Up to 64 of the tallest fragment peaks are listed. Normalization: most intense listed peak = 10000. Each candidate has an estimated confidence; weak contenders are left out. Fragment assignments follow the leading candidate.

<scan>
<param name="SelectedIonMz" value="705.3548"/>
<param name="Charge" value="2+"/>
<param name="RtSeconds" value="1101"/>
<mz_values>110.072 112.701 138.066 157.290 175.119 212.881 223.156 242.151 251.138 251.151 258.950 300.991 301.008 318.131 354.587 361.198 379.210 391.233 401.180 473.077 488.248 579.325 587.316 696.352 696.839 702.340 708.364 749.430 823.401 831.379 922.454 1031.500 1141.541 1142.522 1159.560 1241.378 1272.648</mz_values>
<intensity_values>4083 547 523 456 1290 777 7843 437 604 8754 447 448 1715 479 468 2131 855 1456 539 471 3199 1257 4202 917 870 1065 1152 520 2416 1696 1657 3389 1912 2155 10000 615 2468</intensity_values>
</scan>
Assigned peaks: 175.119 -> y(1) +R | 488.248 -> y(4) +PSE | 587.316 -> y(5) +V | 702.340 -> y(6) +D | 831.379 -> y(7) +E | 1031.500 -> y(8) +K[Lactyl] | 1159.560 -> y(9) +Q | 1272.648 -> y(10) +I | 251.151 -> b(2) +HI | 379.210 -> b(3) +Q | 579.325 -> b(4) +K[Lactyl] | 708.364 -> b(5) +E | 823.401 -> b(6) +D | 922.454 -> b(7) +V | 1141.541 -> y(9)-H2O | 1142.522 -> y(9)-NH3 | 361.198 -> b(3)-H2O | 223.156 -> a(2) | 696.352 -> prec-H2O²⁺ | 696.839 -> prec-NH3²⁺ | 242.151 -> IQ internal | 110.072 -> imm. H
Top hit: HIQK[Lactyl]EDVPSER
How sure: 90%
Runners-up: -
Modified residues: lactylation on K4; Formula: C59H96N18O22; Theoretical neutral mass: 1408.6947 Da; Error: +0.3 ppm; Intensity explained: 86%; Cleavages seen: 8 of 10; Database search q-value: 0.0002; Measured neutral mass: 1408.695 Da

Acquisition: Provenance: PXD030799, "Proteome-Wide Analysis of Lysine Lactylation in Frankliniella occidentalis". This one is from Frankliniella sp. BIOUG14947-G11. Conditions of this sample: material: whole insect; extract: anti-lactyllysine immunoaffinity enrichment. The peptides result from digestion with trypsin. Peptides were fragmented with HCD and the spectra were recorded on Q Exactive HF.